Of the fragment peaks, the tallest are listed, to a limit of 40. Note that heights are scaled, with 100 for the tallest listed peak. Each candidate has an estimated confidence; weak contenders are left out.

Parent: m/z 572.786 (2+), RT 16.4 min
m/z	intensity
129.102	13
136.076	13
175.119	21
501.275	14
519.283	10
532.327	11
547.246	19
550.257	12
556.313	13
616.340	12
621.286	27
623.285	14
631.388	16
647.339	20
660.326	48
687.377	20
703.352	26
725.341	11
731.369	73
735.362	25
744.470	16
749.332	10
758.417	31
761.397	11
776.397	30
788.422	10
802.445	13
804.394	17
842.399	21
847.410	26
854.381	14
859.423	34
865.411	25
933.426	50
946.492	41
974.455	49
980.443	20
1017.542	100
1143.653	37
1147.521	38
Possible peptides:
* GLDQALQEDR (0.99)
Modified residues: none; Theoretical neutral mass: 1143.5520 Da; Explained intensity: 26%; Bonds covered: 6 of 9; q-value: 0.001
Ion assignments:
y1: 175.119
y4: 547.246
y5: 660.326
y6: 731.369
y7-NH3: 842.399
y7: 859.423
y8: 974.455

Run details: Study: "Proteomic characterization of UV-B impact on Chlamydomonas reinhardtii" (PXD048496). The sample derives from Chlamydomonas reinhardtii. Experimental condition: material: cells, membrane-enriched pellet; treatment: UV-B; time: 16 h; medium: High Salt Medium. Digestion enzyme: trypsin. Run on Q Exactive HF.